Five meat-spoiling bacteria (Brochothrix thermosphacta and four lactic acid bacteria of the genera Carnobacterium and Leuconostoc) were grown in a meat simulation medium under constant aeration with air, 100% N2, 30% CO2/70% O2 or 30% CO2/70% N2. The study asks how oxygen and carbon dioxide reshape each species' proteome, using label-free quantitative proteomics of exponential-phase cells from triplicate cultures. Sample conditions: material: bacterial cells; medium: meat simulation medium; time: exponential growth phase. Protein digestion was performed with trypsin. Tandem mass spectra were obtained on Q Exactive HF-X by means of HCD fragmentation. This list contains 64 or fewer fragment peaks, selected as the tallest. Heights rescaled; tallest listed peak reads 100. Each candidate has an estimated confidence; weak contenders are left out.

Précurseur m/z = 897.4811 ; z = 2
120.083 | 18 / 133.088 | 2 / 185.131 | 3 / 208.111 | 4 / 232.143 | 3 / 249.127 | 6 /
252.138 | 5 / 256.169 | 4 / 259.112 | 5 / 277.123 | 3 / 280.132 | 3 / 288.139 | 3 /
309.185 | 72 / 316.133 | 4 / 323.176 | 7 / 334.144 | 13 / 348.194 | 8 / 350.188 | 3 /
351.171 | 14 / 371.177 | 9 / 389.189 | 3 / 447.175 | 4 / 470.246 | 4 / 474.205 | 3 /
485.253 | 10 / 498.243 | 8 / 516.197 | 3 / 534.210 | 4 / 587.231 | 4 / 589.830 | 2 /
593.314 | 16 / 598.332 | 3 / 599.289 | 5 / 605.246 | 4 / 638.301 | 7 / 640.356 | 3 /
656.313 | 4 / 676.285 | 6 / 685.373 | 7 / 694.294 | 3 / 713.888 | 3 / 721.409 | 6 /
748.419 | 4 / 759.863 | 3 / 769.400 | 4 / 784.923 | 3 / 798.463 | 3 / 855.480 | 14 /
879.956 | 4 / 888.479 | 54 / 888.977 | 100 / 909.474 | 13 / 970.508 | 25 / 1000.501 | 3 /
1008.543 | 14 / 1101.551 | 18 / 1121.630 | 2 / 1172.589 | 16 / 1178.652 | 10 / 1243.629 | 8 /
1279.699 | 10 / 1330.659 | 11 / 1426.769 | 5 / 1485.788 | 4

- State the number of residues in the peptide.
  17 residues long.

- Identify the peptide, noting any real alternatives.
  QPAAFTGIVGMKPTYGR
Estimated confidence: very strong, 99%

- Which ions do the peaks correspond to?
  m/z 120.083: imm F
m/z 208.111: b2-H2O
m/z 232.143: y2
m/z 280.132: b3-NH3
m/z 350.188: b4-H2O
m/z 351.171: b4-NH3
m/z 498.243: b5-NH3
m/z 589.830: y11 2+
m/z 593.314: y5
m/z 599.289: b6-NH3
m/z 640.356: y12 2+
m/z 656.313: b7-NH3
m/z 713.888: y13 2+
m/z 721.409: y6
m/z 769.400: b8-NH3
m/z 784.923: y15 2+
m/z 888.479: precursor-H2O 2+
m/z 888.977: precursor-NH3 2+
m/z 909.474: y8
m/z 1008.543: y9
m/z 1121.630: y10
m/z 1178.652: y11
m/z 1279.699: y12
m/z 1426.769: y13

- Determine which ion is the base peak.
  That peak, m/z 888.977, is precursor-NH3 2+: the whole peptide after loss of ammonia.

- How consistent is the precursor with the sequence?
  Error +10.2 ppm vs. calculated m/z 897.4720.